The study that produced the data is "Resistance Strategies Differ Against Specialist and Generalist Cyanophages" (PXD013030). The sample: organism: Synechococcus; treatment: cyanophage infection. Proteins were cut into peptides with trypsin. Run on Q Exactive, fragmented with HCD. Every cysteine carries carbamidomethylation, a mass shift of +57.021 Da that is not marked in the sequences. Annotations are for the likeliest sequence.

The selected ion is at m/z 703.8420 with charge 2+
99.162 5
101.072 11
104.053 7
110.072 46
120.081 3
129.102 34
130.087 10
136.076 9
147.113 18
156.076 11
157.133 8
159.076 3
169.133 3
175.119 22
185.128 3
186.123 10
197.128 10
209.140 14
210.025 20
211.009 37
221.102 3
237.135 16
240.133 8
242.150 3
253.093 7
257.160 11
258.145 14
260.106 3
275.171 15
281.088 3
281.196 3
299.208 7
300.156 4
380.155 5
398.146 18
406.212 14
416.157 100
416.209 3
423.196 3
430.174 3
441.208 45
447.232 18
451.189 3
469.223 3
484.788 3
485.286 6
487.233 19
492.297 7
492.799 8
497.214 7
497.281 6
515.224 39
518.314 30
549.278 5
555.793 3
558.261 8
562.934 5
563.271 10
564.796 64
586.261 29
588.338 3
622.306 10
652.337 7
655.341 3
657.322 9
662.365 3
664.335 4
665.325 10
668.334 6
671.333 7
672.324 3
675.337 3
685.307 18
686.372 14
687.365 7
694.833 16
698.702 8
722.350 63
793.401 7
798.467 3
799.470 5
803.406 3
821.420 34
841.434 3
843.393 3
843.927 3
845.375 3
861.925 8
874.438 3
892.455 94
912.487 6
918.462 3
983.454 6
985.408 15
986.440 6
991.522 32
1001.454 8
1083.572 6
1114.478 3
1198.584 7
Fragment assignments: y1 +K (147.113), y2 +Q (275.171), y3 +M (406.212), y6 +TGT (665.325), y7 +G (722.350), y8 +V (821.420), y9 +A (892.455), y10 +V (991.522), y11^2 +H (564.796), y12^2 +D (622.306), b3 +YDH (416.157), b4 +V (515.224), b5 +A (586.261), b8 +VGT (843.393), y1-18 (129.102), y1-17 (130.087), y2-18 (257.160), y2-17 (258.145), y8-18 (803.406), y9-18 (874.438), y11-18^2 (555.793), b3-18 (398.146), b4-18 (497.214), b10-18 (983.454), a4 (487.233), parent-18^2 (694.833), int(GT) (159.076), int(HV-28) (209.140), int(HV) (237.135), int(DH) (253.093), int(MQ) (260.106), int(DHVA) (423.196), Imm-Q (101.072), Imm-M (104.053), Imm-H (110.072), Imm-Y (136.076)
Hits: {"YDHVAVGTGTMQK": "99%"}
PTMs: none; Precursor mass error: +2.4 ppm; Share of listed intensity explained: 61%; Backbone bonds with an ion: 11 of 12; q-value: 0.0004; Measured neutral mass: 1405.669 Da; Residues whose order the peaks leave open: G9-T10